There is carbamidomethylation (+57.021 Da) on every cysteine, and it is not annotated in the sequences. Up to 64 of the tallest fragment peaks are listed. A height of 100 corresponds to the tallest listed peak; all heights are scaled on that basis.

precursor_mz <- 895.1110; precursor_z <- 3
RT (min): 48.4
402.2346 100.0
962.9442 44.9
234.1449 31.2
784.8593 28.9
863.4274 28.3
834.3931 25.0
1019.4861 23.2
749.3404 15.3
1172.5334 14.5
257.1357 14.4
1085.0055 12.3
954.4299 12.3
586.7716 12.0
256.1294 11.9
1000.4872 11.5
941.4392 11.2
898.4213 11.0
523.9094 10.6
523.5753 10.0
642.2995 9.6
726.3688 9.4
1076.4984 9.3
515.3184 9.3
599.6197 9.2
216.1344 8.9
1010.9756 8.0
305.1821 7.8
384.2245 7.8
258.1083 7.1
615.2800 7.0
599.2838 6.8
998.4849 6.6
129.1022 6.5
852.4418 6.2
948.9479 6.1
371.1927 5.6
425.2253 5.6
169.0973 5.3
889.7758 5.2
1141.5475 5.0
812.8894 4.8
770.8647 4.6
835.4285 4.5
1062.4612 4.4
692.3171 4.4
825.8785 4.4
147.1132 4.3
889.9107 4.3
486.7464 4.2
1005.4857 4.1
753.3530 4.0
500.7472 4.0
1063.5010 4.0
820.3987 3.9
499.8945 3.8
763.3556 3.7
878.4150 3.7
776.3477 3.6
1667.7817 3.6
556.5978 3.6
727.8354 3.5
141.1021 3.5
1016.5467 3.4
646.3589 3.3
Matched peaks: y1 +K 147.1132, y2 +S 234.1449, y3 +A 305.1821, y4 +P 402.2346, y5 +I 515.3184, y6 +M 646.3589, y9 +QEI 1016.5467, b2 +(carb)-GR 257.1357, b4 +PA 425.2253, b7 +PGF 726.3688, b8 +H 863.4274, b9 +H 1000.4872, b9++ 500.7472, b11 +GD 1172.5334, b11++ 586.7716, b12++ +G 615.2800, b14++ +PG 692.3171, b15++ +N 749.3404, b16++ +A 784.8593, b17 +V 1667.7817, b17++ 834.3931, b18++ +Q 898.4213, b19++ +E 962.9442, b20++ +I 1019.4861, b21++ +M 1085.0055, b22++ +I 1141.5475, y1-H2O 129.1022, y2-H2O 216.1344, y4-H2O 384.2245, b16-NH3++ 776.3477, b17-NH3++ 825.8785, b18-NH3++ 889.9107, b19-NH3++ 954.4299, b20-NH3++ 1010.9756, b21-NH3++ 1076.4984, a8 835.4285, int. PA-CO 141.1021, int. PA 169.0973, int. PAS 256.1294, int. QE 258.1083, int. QEI 371.1927
Rank 1: (carb)-GRPAPGFHHGDGPGNAVQEIMIPASK
Assignment confidence: 99%
Other possibilities: none
Modifications: carbamylation on the N-terminus | Elemental formula: C116H179N37O35S | Theoretical neutral mass: 2682.3085 Da | Explained intensity: 80% | Protein: Far upstream element-binding protein 1 (FUBP1, Q96AE4) | Species: Homo sapiens | Order not fixed by the main ion series: G1-R2, P3-A4, P5-F7, G10-D11, P13-G14

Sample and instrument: Sample species: Homo sapiens. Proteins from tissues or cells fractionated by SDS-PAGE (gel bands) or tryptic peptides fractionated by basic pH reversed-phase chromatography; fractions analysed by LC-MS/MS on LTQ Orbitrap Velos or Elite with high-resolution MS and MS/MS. Sample conditions: clinical group: histologically normal; time: adult; material: CD4+ T cells; extract: basic reversed-phase peptide fractionation; method: basic reversed-phase fractionation, LTQ Orbitrap Elite; fraction: 12. The proteins underwent trypsin digestion. The experiment used HCD for fragmentation.